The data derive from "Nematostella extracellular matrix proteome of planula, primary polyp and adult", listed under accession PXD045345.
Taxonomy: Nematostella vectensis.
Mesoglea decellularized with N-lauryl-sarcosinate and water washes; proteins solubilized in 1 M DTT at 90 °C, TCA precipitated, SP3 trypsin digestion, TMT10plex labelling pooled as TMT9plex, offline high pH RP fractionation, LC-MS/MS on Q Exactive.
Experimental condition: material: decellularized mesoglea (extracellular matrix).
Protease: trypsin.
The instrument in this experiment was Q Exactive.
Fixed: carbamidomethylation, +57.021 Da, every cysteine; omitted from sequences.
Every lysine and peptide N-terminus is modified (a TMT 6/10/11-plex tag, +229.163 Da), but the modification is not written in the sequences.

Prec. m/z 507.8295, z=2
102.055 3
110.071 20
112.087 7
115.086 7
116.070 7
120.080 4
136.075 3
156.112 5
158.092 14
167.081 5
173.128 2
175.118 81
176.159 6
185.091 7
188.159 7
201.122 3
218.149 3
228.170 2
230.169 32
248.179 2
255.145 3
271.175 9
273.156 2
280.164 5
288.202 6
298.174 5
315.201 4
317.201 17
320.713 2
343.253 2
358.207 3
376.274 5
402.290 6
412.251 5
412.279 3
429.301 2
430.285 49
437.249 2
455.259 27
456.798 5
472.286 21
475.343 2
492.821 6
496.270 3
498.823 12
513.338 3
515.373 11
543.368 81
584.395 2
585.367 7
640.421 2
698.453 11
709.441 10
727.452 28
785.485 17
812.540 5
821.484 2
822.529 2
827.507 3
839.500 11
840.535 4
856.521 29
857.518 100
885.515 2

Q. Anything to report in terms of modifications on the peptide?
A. No.

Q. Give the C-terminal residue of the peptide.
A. Arginine (R).

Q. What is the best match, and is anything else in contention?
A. SLIPSLR (90%)

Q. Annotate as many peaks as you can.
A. immonium R-NH3 at 112.087 | y1-NH3 at 158.092 | int. PS-H2O at 167.081 | int. SL-CO at 173.128 | y1 at 175.118 | int. PS at 185.091 | int. SL at 201.122 | intact tag at 230.169 | y2-NH3 at 271.175 | int. IPS-H2O at 280.164 | y2 at 288.202 | int. IPS at 298.174 | b1 at 317.201 | y3-NH3 at 358.207 | a2 at 402.290 | b2-H2O at 412.279 | b2 at 430.285 | y4-NH3 at 455.259 | y4 at 472.286 | parent-H2O 2+ at 498.823 | a3 at 515.373 | b3 at 543.368 | y5 at 585.367 | b4 at 640.421 | y6 at 698.453 | b5-H2O at 709.441 | b5 at 727.452 | a6 at 812.540 | b6-H2O at 822.529 | b6 at 840.535

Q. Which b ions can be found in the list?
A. b1, b2, b3, b4, b5 and b6.

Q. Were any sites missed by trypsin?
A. Missed cleavages: none.

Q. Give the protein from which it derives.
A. Formimidoyltransferase-cyclodeaminase (NEMVEDRAFT_v1g162049, A7RRV9), residues 424 to 430; the same sequence is also encoded elsewhere (other genes: 3).